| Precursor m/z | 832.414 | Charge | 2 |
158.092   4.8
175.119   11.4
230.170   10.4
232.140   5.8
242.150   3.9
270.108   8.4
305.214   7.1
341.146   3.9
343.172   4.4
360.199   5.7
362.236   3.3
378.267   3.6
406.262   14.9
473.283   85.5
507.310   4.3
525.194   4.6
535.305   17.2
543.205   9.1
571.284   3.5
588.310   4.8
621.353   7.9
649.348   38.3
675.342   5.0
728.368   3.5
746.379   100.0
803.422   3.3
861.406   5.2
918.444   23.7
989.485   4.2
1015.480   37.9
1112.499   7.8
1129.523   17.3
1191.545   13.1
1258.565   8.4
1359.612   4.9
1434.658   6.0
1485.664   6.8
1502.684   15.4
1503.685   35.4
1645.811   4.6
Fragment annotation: 175.119 (y1+ +R); 232.140 (y2+ +G); 360.199 (y3+ +Q); 473.283 (y4+ +L); 588.310 (y5+ +D); 675.342 (y6+ +S); 746.379 (y7+ +A); 861.406 (y8+ +D); 1015.480 (y10+ +PG); 1129.523 (y11+ +N); 1258.565 (y12+ +E); 406.262 (b1+ +(+304.21)-T); 535.305 (b2+ +E); 649.348 (b3+ +N); 803.422 (b5+ +PG); 918.444 (b6+ +D); 989.485 (b7+ +A); 1191.545 (b9+ +SD); 158.092 (y1-NH3+); 343.172 (y3-NH3+); 571.284 (y5-NH3+); 728.368 (y7-H2O+); 1112.499 (y11-NH3+); 378.267 (a1+); 507.310 (a2+); 621.353 (a3+); 242.150 (int. LQ); 270.108 (int. PGD); 341.146 (int. ENP); 543.205 (int. PGDASD); 305.214 (tag ion)
Candidate peptides:
  (+304.21)-TENPGDASDLQGR - 0.99
Modified residues: a TMTpro tag on the N-terminus
Molecular formula: C61[13C]7H111N19[15N]2O27
Protein match: Periplakin (Ppl, Q9R269)
Protein positions: 491-503
Precursor neutral mass: 1662.813 Da
Residues the ladder does not order: P4-G5

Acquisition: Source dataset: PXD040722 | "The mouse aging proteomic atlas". Origin (species): Mus musculus. The sample: strain: C57BL/6J; genotype: wild type; mixed in run: ages 6, 15, 24 and 30 months. The proteins underwent trypsin digestion. Instrument used: Orbitrap Fusion Lumos.